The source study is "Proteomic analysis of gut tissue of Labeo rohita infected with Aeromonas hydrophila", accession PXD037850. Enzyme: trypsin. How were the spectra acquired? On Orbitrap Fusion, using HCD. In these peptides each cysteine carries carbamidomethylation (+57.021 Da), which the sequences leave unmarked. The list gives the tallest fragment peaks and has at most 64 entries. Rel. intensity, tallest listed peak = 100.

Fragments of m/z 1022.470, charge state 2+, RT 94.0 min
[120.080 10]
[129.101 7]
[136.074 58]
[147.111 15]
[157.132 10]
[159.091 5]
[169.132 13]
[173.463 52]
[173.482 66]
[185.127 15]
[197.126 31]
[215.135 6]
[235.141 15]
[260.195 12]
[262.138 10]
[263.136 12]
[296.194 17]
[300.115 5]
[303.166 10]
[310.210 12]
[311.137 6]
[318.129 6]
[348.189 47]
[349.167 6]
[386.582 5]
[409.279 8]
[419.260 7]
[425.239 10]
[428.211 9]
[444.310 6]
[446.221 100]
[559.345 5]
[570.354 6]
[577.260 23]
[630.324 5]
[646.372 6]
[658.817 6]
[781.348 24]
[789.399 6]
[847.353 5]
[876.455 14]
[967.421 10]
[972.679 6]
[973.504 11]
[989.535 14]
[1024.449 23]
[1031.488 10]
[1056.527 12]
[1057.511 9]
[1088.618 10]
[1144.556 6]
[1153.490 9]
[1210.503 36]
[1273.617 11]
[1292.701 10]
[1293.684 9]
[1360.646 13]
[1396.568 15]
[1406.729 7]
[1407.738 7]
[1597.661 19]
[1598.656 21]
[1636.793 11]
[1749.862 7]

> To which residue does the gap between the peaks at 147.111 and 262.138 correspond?
For a gap of 115.027, the match is aspartate (D), with residue mass 115.027.

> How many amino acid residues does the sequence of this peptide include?
18 residues in total.

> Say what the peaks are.
147.111: y1 +K
262.138: y2 +D
349.167: y3 +S
446.221: y4 +P
577.260: y5 +M
781.348: y7 +GF
967.421: y8 +W
1024.449: y9 +G
1153.490: y10 +E
1210.503: y11 +G
1597.661: y14 +SNW
185.127: b2 +LA
348.189: b3 +Y
129.101: y1-18
428.211: y4-18
630.324: b6-18
157.132: a2
235.141: internal YV-28
263.136: internal YV
300.115: internal PSD
120.080: imm. F
136.074: imm. Y
159.091: imm. W
1598.656: y14 isotope

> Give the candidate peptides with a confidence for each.
LAYVSNWGEGWGFMPSDK
ID confidence: secure

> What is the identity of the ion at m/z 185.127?
For m/z 185.127, the assignment is b2: the first 2 residues (LA), charge 1+.

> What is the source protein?
Alpha-amylase (H4Q32_003947, A0ABQ8MX98), residues 304 to 321 (other genes whose proteins hold it: 1).

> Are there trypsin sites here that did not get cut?
No missed sites.

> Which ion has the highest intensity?
m/z 446.221 represents y4, namely the last 4 residues (PSDK), charge 1+.